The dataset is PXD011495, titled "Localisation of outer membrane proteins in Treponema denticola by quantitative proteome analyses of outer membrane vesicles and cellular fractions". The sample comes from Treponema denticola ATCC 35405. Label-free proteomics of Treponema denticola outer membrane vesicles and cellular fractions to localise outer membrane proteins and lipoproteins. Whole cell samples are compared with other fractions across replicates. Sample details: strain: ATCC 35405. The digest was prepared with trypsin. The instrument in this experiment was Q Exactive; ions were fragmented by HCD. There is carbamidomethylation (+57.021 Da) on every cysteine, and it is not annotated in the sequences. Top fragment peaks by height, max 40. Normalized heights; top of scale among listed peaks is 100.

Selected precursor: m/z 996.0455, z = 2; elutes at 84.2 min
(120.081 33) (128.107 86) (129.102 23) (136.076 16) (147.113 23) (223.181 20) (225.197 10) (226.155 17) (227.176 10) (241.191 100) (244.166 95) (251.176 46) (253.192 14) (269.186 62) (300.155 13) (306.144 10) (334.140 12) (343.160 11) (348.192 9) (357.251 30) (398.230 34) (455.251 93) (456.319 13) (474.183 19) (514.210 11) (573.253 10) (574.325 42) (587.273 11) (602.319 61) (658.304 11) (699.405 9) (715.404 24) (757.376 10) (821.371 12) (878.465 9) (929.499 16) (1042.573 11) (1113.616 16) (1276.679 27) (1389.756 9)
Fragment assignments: 147.113 is y1 +K | 244.166 is y2 +P | 357.251 is y3 +L | 456.319 is y4 +V | 699.405 is y6 +QD | 929.499 is y8 +TE | 1042.573 is y9 +L | 1113.616 is y10 +A | 1276.679 is y11 +Y | 1389.756 is y12 +I | 269.186 is b2 +(+42.01)-LL | 398.230 is b3 +E | 455.251 is b4 +G | 602.319 is b5 +F | 715.404 is b6 +I | 878.465 is b7 +Y | 129.102 is y1-H2O | 226.155 is y2-H2O | 251.176 is b2-H2O | 128.107 is a1 | 241.191 is a2 | 574.325 is a5 | 300.155 is LEG internal | 334.140 is EGF internal | 343.160 is QDV internal | 348.192 is IYA internal | 474.183 is TEQD internal | 120.081 is immonium F | 136.076 is immonium Y
Assignment: (+42.01)-LLEGFIYALTEQDVLPK [90%]
Intensity explained: 88%
Bonds covered: 13 of 16
Source protein: UPF0033 domain-containing protein (TDE_0677, Q73PW8)
Location: 110-126
Taxon: Treponema denticola
Observed mass: 1990.076 Da
Order not shown by the fragments: L1-L2, T10-E11, Q12-D13